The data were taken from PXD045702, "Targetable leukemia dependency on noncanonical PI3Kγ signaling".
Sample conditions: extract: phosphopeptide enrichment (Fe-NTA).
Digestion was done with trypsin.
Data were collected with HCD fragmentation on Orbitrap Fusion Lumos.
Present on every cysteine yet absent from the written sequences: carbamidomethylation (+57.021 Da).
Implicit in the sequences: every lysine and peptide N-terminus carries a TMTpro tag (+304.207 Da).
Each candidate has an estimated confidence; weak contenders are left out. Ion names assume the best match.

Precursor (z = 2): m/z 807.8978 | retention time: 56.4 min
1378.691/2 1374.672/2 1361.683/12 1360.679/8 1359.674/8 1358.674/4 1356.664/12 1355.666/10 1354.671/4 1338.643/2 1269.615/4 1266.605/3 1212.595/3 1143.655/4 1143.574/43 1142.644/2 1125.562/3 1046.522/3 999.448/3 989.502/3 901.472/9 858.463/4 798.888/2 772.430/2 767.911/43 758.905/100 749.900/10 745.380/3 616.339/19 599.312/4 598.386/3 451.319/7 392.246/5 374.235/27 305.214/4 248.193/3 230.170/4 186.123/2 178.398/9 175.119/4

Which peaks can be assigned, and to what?
* 175.119 = y1
* 305.214 = tag ion
* 599.312 = y6-17
* 616.339 = y6
* 745.380 = y7
* 758.905 = precursor-98^2
* 772.430 = b5-98
* 798.888 = precursor-18^2
* 858.463 = y8
* 901.472 = b6-98
* 989.502 = y9
* 999.448 = b6
* 1046.522 = y10
* 1125.562 = y11-18
* 1143.574 = y11
* 1266.605 = b9

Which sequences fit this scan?
#1 S(ph)PGMLEPLGSSR | secure, 99%

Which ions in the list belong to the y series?
y1, y6, y7, y8, y9, y10 and y11.